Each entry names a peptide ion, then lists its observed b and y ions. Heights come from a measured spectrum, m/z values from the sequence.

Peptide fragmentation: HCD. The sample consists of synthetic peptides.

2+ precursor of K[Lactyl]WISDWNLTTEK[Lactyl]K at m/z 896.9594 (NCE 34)
mz[387.203] = 100 "b2+",
mz[1293.632] = 67 "y10+",
mz[1406.716] = 50 "y11+",
mz[347.229] = 50 "y2+",
mz[678.367] = 43 "y5+",
mz[577.319] = 38 "y4+",
mz[1091.573] = 33 "y8+",
mz[500.287] = 29 "b3+",
mz[147.113] = 26 "y1+",
mz[1206.600] = 20 "y9+",
mz[791.451] = 18 "y6+",
mz[476.271] = 16 "y3+",
mz[905.494] = 16 "y7+",
mz[1592.796] = 11 "y12+",
mz[888.425] = 6 "b6+",
mz[1002.468] = 6 "b7+",
mz[796.901] = 6 "y12++",
mz[558.280] = 5 "b8++"

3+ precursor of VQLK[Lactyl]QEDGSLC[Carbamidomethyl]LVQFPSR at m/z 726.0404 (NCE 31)
mz[754.364] = 100 "y13++",
mz[634.331] = 82 "y5+",
mz[846.483] = 77 "y7+",
mz[228.134] = 65 "b2+",
mz[359.204] = 55 "y3+",
mz[506.272] = 50 "y4+",
mz[175.119] = 46 "y1+",
mz[733.399] = 43 "y6+",
mz[541.334] = 13 "b4+",
mz[669.393] = 11 "b5+",
mz[689.843] = 11 "y12++",
mz[341.218] = 10 "b3+",
mz[1170.600] = 10 "b10+",
mz[457.235] = 9 "b7++",
mz[665.819] = 8 "b11++",
mz[913.463] = 6 "b7+",
mz[503.761] = 6 "y8++",
mz[818.393] = 5 "y14++",
mz[399.721] = 5 "b6++",
mz[367.203] = 5 "y6++",
mz[1057.516] = 4 "b9+",
mz[835.925] = 4 "b14++",
mz[253.640] = 3 "y4++",
mz[603.819] = 3 "y10++",
mz[180.106] = 2 "y3++",
mz[1119.598] = 2 "y9+",
mz[585.804] = 2 "b10++",
mz[798.436] = 1 "b6+",
mz[957.985] = 1 "b16++"

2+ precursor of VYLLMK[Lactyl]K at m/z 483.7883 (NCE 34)
mz[704.438] = 100 "y5+",
mz[347.229] = 93 "y2+",
mz[147.113] = 77 "y1+",
mz[478.269] = 74 "y3+",
mz[263.139] = 69 "b2+",
mz[591.353] = 66 "y4+",
mz[867.501] = 28 "y6+",
mz[376.223] = 8 "b3+"

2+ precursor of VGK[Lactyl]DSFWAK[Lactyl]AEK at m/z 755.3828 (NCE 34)
mz[1153.552] = 100 "y9+",
mz[1038.526] = 65 "y8+",
mz[804.425] = 64 "y6+",
mz[618.346] = 58 "y5+",
mz[357.213] = 54 "b3+",
mz[547.309] = 47 "y4+",
mz[347.193] = 44 "y3+",
mz[951.493] = 36 "y7+",
mz[147.113] = 26 "y1+",
mz[1410.690] = 21 "y11+",
mz[472.240] = 19 "b4+",
mz[276.155] = 16 "y2+",
mz[157.097] = 10 "b2+",
mz[677.338] = 7 "y10++",
mz[1353.668] = 4 "y10+",
mz[1163.573] = 4 "b9+",
mz[706.341] = 3 "b6+",
mz[705.849] = 3 "y11++"

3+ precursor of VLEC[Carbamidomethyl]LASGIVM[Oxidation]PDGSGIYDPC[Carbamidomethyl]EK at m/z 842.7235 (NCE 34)
mz[213.160] = 100 "b2+",
mz[147.113] = 56 "y1+",
mz[342.202] = 44 "b3+",
mz[324.637] = 22 "y5++"

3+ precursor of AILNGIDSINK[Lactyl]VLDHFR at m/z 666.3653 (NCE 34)
mz[1100.585] = 100 "y8+",
mz[185.128] = 81 "b2+",
mz[687.357] = 68 "y5+",
mz[459.246] = 67 "y3+",
mz[786.426] = 60 "y6+",
mz[1415.728] = 55 "y11+",
mz[574.273] = 46 "y4+",
mz[986.542] = 36 "y7+",
mz[1300.701] = 31 "y10+",
mz[708.367] = 30 "y11++",
mz[175.119] = 25 "y1+",
mz[793.420] = 21 "y13++",
mz[650.854] = 21 "y10++",
mz[1213.669] = 20 "y9+",
mz[322.187] = 20 "y2+",
mz[550.796] = 18 "y8++",
mz[850.442] = 16 "y14++",
mz[906.984] = 15 "y15++",
mz[607.338] = 9 "y9++",
mz[298.213] = 7 "b3+",
mz[1585.833] = 6 "y13+",
mz[764.910] = 6 "y12++",
mz[412.255] = 3 "b4+",
mz[784.420] = 3 "b8+",
mz[344.182] = 2 "y5++"

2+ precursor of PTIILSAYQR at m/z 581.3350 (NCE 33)
mz[737.394] = 100 "y6+",
mz[850.478] = 94 "y7+",
mz[624.310] = 65 "y5+",
mz[963.562] = 58 "y8+",
mz[199.108] = 44 "b2+",
mz[1064.610] = 40 "y9+",
mz[312.192] = 37 "b3+",
mz[425.276] = 16 "b4+",
mz[175.119] = 14 "y1+",
mz[537.278] = 12 "y4+",
mz[466.241] = 7 "y3+",
mz[303.178] = 3 "y2+",
mz[538.360] = 2 "b5+"

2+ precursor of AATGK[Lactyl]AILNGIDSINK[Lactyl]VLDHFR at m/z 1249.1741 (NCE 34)
mz[459.246] = 100 "y3+",
mz[1300.701] = 52 "y10+",
mz[1415.728] = 43 "y11+",
mz[1585.833] = 38 "y13+",
mz[1699.876] = 38 "y14+",
mz[1812.960] = 34 "y15+",
mz[501.267] = 32 "b5+",
mz[572.304] = 26 "b6+",
mz[1100.585] = 25 "y8+",
mz[175.119] = 22 "y1+",
mz[685.388] = 21 "b7+",
mz[574.273] = 18 "y4+",
mz[687.357] = 18 "y5+",
mz[1926.044] = 17 "y16+",
mz[786.426] = 16 "y6+",
mz[1213.656] = 14 "y21++",
mz[1213.669] = 14 "y9+",
mz[986.542] = 13 "y7+",
mz[322.187] = 13 "y2+",
mz[1528.812] = 8 "y12+",
mz[244.129] = 5 "b3+"

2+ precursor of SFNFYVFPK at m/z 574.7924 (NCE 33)
mz[244.166] = 100 "y2+",
mz[391.234] = 61 "y3+",
mz[914.477] = 48 "y7+",
mz[653.366] = 32 "y5+",
mz[235.108] = 30 "b2+",
mz[800.434] = 26 "y6+",
mz[147.113] = 22 "y1+",
mz[490.302] = 21 "y4+",
mz[349.151] = 12 "b3+",
mz[496.219] = 5 "b4+"